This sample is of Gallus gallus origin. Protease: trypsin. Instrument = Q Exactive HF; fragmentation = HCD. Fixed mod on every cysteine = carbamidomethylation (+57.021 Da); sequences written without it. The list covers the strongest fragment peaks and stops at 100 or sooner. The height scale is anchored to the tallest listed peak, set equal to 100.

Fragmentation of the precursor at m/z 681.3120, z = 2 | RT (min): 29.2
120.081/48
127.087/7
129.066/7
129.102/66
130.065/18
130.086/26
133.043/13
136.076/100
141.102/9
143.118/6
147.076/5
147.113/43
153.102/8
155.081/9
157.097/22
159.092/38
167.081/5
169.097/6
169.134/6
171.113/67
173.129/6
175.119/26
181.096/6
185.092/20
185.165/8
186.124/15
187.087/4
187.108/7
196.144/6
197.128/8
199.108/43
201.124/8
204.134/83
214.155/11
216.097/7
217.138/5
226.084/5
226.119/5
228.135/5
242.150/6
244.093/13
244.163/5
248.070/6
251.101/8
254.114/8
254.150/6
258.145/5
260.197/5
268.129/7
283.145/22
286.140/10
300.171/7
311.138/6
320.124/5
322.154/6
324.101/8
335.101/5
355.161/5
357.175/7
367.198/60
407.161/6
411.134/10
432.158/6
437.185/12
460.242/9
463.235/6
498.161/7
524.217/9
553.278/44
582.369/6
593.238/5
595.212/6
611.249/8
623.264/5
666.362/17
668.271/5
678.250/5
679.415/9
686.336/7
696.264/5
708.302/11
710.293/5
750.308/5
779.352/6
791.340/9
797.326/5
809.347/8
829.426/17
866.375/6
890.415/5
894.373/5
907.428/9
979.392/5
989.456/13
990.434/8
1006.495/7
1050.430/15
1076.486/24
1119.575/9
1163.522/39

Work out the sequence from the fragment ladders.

Since the precursor at m/z 681.3120 has charge 2+, its neutral mass is 1360.609 Da.

y ladder, read from the C-terminal end, beginning with water plus a proton (19.018):
y1 147.113: +128.095 = K
y2 204.134: +57.021 = G
y3 367.198: +163.064 = Y
y4 553.278: +186.080 = W
y5 666.362: +113.084 = L/I
y6 829.426: +163.064 = Y
y7 989.456: +160.030 = C(+57.02)
y8 1076.486: +87.030 = S
y9 1163.522: +87.036 = S
Delta (MH+ - last y): 198.09 = a mass that would fit P + T

b ions read from the N-terminal end; the starting point is a proton (1.007):
b2 199.108: +198.101 = a mass that would fit P + T
b3 286.140: +87.032 = S
b ion 696.264: +410.124 = an unassigned stretch
b ion 809.347: +113.083 = L/I

Partial sequence: {198.101}SSCYLWYGK. Each L may be isoleucine.

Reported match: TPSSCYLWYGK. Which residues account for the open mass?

198.101 Da is TP, whose residues add up to 198.100.
Total: 1360.612 Da calculated, 1360.609 Da from the precursor.

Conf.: 99%
Peak assignments:
mz,ion
136.076,immonium Y
204.134,y2
171.113,a2
129.102,y1-H2O
367.198,y3
553.278,y4
147.113,y1
199.108,b2
1163.522,y9
159.092,immonium W
130.086,y1-NH3
1076.486,y8
157.097,internal-PS-CO
185.092,internal-PS
666.362,y5
829.426,y6
186.124,y2-H2O
989.456,y7
133.043,immonium C(cam)
437.185,internal-CYL
708.302,internal-PSSCYL
411.134,internal-SCY
286.140,b3
791.340,b7-H2O
524.217,internal-SCYL
324.101,internal-CY
809.347,b7
300.171,internal-LW
187.108,y2-NH3
268.129,b3-H2O
463.235,internal-YLW
432.158,internal-PSSC
181.096,b2-H2O
248.070,internal-SC
335.101,internal-SSC
167.081,internal-PS-H2O
623.264,internal-CYLW
668.271,a6
696.264,b6
678.250,b6-H2O
258.145,a3
355.161,b4-H2O